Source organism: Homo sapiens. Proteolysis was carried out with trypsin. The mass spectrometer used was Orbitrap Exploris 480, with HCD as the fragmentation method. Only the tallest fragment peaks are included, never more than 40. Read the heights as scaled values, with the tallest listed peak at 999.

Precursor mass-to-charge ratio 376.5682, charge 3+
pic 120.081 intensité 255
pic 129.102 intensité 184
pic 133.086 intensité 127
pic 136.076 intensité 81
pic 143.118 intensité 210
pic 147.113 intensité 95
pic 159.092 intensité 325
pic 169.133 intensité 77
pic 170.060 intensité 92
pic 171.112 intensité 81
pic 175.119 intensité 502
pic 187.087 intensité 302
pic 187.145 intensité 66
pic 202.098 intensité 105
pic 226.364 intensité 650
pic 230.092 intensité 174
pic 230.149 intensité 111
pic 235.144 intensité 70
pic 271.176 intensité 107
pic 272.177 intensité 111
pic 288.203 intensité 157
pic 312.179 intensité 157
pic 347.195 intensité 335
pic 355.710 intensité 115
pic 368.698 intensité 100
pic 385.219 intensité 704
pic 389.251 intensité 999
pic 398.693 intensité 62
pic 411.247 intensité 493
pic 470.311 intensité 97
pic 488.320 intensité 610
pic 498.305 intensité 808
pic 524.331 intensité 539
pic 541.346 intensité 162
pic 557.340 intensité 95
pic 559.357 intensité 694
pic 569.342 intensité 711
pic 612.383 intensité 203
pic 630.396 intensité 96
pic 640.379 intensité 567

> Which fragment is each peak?
389.25 y_3 | 498.31 b_4 | 569.34 b_5 | 385.22 b_3 | 559.36 y_5 | 488.32 y_4 | 640.38 b_6 | 175.12 y_1 | 143.12 internal-AV-CO | 612.38 y_6-H2O | 541.35 y_5-H2O | 288.20 y_2 | 312.18 b_6-NH3++ | 271.18 y_2-NH3 | 470.31 y_4-H2O | 630.40 y_6 | 171.11 internal-AV

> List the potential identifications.
RLDLAAVTLR - very strong, 99%